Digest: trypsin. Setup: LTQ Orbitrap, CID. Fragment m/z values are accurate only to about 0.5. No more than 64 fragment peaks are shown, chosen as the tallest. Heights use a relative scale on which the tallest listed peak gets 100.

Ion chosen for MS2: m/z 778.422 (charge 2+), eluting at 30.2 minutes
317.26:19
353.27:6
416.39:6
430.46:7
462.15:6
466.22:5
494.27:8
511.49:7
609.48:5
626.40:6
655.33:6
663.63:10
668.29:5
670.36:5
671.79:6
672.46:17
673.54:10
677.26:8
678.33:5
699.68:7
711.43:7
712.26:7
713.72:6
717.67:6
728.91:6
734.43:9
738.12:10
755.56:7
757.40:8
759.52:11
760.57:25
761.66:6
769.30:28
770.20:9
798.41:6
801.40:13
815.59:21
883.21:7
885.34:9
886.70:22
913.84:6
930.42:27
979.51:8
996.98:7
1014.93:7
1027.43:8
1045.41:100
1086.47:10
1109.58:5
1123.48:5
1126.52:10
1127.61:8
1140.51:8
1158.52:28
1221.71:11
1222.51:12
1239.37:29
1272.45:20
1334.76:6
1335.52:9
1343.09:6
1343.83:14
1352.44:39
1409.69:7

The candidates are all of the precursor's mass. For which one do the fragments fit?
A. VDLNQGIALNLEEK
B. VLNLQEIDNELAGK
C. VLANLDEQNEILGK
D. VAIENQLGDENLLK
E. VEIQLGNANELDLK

Candidate C, VLANLDEQNEILGK.

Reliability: near certain, 99%
Marked peaks:
317.26	y3
430.46	y4
494.27	b5-NH3
626.40	b6
655.33	y6-H2O
672.46	y12^2
728.91	y13^2
769.30	precursor-H2O^2
801.40	y7
883.21	b8
930.42	y8
979.51	b9-H2O
1027.43	y9-H2O
1045.41	y9
1109.58	b10-NH3
1126.52	b10
1127.61	b10 13C
1140.51	y10-H2O
1158.52	y10
1221.71	b11-H2O
1222.51	b11-NH3
1239.37	b11
1272.45	y11
1334.76	b12-H2O
1335.52	b12-NH3
1343.83	y12
1352.44	b12
1409.69	b13